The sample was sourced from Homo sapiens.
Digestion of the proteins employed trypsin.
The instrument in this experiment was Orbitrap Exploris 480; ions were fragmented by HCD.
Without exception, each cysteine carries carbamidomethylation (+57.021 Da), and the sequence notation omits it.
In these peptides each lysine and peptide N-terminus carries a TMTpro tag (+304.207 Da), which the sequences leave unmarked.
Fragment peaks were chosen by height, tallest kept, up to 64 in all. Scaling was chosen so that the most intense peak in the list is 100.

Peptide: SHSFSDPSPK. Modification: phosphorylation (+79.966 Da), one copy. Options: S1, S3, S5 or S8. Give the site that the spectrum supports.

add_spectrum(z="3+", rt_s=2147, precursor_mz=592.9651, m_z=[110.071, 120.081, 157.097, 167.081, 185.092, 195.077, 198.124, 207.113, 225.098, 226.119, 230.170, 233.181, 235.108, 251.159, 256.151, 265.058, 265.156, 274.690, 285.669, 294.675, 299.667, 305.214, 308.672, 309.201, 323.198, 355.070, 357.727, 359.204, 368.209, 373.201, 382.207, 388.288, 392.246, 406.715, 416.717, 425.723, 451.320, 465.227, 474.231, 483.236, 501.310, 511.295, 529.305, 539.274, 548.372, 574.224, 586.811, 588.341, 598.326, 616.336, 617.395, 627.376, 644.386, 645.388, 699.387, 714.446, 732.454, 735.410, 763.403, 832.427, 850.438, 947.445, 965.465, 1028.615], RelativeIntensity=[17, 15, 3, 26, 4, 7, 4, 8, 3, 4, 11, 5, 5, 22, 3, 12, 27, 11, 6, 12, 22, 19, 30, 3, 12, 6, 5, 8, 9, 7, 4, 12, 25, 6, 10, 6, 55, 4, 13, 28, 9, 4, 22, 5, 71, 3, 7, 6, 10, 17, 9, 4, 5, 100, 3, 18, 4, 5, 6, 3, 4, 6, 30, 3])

When tested against y4²⁺ at 406.715, b6²⁺ at 483.236 and b6 at 965.465, the placement at S8 holds and the placement at S5 does not. On the basis of b3²⁺ at 308.672, b6²⁺ at 483.236 and b6 at 965.465, the site that fits is S8, not S3. Fits S8, not S1: b3²⁺ at 308.672, b6²⁺ at 483.236 and b6 at 965.465. The residue carrying it is S8: SHSFSDPS[+79.9663]PK.

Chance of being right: 99%
Explained peaks:
y1 451.320
y2 548.372
y2²⁺ 274.690
y4²⁺ 406.715
b1 392.246
b2 529.305
b2²⁺ 265.156
b3 616.336
b3²⁺ 308.672
b4 763.403
b4²⁺ 382.207
b5 850.438
b5²⁺ 425.723
b6 965.465
b6²⁺ 483.236
y3-H3PO4 617.395
y3-H3PO4²⁺ 309.201
y4-H3PO4 714.446
y4-H3PO4²⁺ 357.727
b2-H2O 511.295
b2-H2O²⁺ 256.151
b3-H2O 598.326
b3-H2O²⁺ 299.667
b4-H2O²⁺ 373.201
b5-H2O 832.427
b5-H2O²⁺ 416.717
b6-H2O 947.445
b6-H2O²⁺ 474.231
a2 501.310
a3 588.341
a4 735.410
int(SF-CO) 207.113
int(HS) 225.098
int(SF) 235.108
int(PS[+79.9663]) 265.058
H immonium 110.071
F immonium 120.081
cleaved tag 305.214